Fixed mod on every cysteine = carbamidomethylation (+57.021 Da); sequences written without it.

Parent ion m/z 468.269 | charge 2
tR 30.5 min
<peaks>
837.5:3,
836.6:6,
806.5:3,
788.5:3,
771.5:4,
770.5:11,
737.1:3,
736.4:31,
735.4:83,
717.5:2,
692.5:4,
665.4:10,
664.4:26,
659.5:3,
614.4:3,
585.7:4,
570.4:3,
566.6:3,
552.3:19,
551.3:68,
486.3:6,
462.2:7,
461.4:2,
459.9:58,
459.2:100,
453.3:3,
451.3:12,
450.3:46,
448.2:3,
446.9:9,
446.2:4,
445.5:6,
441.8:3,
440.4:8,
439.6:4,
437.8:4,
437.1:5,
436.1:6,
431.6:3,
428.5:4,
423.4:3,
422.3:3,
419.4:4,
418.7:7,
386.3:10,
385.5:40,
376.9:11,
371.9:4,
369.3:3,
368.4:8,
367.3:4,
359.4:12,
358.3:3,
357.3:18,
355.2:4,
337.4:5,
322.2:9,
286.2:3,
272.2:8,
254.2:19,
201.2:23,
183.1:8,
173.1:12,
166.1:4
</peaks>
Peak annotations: {"prec-H2O(2+)": 459.2, "y6": 735.4, "y4": 551.3, "y3": 450.3, "y6 iso1": 736.4, "y5": 664.4, "b2": 201.2, "b3-H2O": 254.2, "y4 iso1": 552.3, "a4": 357.3, "y3 iso1": 451.3, "y6-H2O(2+)": 359.4, "a2": 173.1, "b7": 770.5, "y5 iso1": 665.4, "y2": 322.2, "b3": 272.2, "y6(2+)": 368.4, "b2-H2O": 183.1, "y7(2+)": 418.7, "y7": 836.6, "b5": 486.3, "y1": 166.1, "b4-H2O": 367.3, "b7 iso1": 771.5, "b6": 614.4, "y7 iso1": 837.5, "y6-H2O": 717.5}
Candidate peptides:
1. VTALTQRF | secure
Mods: none
Calculated mass: 934.5236 Da
Matched intensity: 69%
Bonds covered: 7 of 7
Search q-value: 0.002
Residues whose order the peaks leave open: none

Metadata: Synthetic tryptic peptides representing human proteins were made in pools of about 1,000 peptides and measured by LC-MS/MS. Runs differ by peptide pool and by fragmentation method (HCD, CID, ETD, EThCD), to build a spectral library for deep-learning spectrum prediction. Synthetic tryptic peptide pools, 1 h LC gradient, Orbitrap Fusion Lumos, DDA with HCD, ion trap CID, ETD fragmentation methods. Experimental condition: run type: standard; material: synthetic tryptic peptide pool. Fragmentation type: CID. Fragment tolerance: 0.5 m/z. The sample consists of synthetic peptides.